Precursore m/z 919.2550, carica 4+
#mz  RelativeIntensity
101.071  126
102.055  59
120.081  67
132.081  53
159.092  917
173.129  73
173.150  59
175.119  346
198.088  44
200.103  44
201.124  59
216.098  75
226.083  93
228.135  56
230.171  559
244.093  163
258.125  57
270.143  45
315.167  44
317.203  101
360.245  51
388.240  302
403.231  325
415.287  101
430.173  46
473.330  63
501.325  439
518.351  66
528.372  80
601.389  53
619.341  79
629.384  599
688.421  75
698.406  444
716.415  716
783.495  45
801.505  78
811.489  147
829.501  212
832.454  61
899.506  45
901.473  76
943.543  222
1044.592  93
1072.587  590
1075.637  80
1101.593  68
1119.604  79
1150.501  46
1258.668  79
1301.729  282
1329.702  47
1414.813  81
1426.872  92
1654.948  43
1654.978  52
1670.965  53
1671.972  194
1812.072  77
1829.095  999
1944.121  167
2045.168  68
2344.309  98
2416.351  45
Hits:
1. (tmt)-SALQSINEWAAQTTDGK(tmt)LPEVTK(tmt)DVER - 0.99
Modifications: a TMT 6/10/11-plex tag on the N-terminus, a TMT 6/10/11-plex tag on K17 and a TMT 6/10/11-plex tag on K23
Elemental formula: C152[13C]12H268N39[15N]3O52
Monoisotopic mass: 3672.9931 Da
Precursor error: -0.6 ppm
Share of listed intensity explained: 88%
Cleavages seen: 18 of 26
Protein's organism: Homo sapiens
Residues the ladder does not order: A11-T13, G16-K17, P19-E20, V21-D24, V25-E26
Assigned peaks:
101.07 Imm-Q
102.06 Imm-E
159.09 Imm-W
173.13 int SI-CO
175.12 y1
198.09 int QS-H2O
200.10 int AQ
201.12 int SI
216.10 int QS
226.08 int NE-H2O
228.14 int IN
230.17 whole tag
244.09 int NE
258.13 int WA
315.17 int SIN
317.20 b1
360.25 a2
388.24 b2
403.23 y3
415.29 int GK(tmt)
430.17 int NEW
473.33 a3
501.33 b3
528.37 int GK(tmt)L
601.39 a4
629.38 b4
688.42 a5
698.41 b5-H2O
716.42 b5
801.51 a6
811.49 b6-H2O
829.50 b6
899.51 int PEVTK(tmt)D
943.54 b7
1044.59 a8
1072.59 b8
1075.64 y7
1258.67 b9
1301.73 y9
1329.70 b10
1414.81 y10
1812.07 y12-NH3
1829.10 y12
1944.12 y13
2045.17 y14
2416.35 y18

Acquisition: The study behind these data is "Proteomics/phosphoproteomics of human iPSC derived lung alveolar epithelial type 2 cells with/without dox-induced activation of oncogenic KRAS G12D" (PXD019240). The sample originates from Homo sapiens. The protease used was trypsin. The measurements were made on Q Exactive HF-X. Processing: isotope clusters collapsed and converted to charge 1; other peaks left as measured.